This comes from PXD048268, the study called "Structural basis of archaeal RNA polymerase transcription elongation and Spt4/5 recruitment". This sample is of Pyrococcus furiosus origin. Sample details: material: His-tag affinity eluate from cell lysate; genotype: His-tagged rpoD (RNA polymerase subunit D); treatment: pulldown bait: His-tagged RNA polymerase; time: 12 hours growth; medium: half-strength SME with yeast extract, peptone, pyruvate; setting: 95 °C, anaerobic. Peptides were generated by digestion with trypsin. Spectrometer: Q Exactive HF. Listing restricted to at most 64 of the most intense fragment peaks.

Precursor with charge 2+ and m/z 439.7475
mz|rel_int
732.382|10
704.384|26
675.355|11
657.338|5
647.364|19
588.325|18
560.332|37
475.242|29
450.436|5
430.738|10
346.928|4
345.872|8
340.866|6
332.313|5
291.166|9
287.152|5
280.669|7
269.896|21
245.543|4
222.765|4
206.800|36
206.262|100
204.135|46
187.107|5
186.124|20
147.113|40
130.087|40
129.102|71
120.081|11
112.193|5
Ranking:
1) FRGNLSGK (confidence 99%)
Molecular formula: C38H63N13O11
Theoretical neutral mass: 877.4770 Da
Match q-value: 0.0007
Peak identities: 120.081 Imm-F | 129.102 y1-H2O | 130.087 y1-NH3 | 147.113 y1 | 186.124 y2-H2O | 187.107 y2-NH3 | 204.135 y2 | 287.152 b2-NH3 | 291.166 y3 | 430.738 parent-H2O^2 | 475.242 b4 | 560.332 a5 | 588.325 b5 | 647.364 a6 | 675.355 b6 | 704.384 a7 | 732.382 b7